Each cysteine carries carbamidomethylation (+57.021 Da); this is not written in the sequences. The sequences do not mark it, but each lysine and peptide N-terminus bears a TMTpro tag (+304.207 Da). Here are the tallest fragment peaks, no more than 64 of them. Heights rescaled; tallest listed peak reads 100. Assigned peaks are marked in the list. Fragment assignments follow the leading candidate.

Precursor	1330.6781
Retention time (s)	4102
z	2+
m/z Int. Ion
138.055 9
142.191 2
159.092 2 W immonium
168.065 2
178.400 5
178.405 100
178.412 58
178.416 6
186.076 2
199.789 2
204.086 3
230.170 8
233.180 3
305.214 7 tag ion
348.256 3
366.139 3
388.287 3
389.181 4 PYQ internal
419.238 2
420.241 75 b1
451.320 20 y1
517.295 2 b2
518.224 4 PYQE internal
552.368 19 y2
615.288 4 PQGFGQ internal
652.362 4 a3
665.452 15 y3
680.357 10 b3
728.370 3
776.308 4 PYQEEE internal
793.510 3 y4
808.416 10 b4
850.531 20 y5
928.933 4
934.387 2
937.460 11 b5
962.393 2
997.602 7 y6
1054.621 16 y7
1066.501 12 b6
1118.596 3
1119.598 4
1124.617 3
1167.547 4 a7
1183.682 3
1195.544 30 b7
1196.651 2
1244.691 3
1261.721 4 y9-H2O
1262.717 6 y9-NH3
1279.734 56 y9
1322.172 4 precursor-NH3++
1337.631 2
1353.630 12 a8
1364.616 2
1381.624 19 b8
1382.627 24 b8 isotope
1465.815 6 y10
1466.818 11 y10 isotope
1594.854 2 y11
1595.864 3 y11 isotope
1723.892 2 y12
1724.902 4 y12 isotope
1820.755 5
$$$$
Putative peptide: DPYQEEEWPQGFGQLTK, almost certain, 99%
Modifications: only the fixed ones
Formula: C109[13C]14H180N24[15N]4O37
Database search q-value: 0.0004
Protein: Lysosomal acid phosphatase (ACP2, P11117)
Residues: 54-70
Measured neutral mass: 2659.342 Da
Stretches of unproven order: P9-Q10

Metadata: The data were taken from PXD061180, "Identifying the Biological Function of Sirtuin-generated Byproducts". The sample derives from Homo sapiens. Recorded for this sample: strain: HCT116; material: cell lysate; extract: soluble fraction after 48-58 °C heat gradient; multiplexed treatments: water control, O-acetyl-ADP-ribose, ADP-ribose, nicotinamide, NAD, AMP (1 mM each). The protease here was trypsin. Mass spectrometer: Orbitrap Fusion Lumos. Fragmentation method: HCD.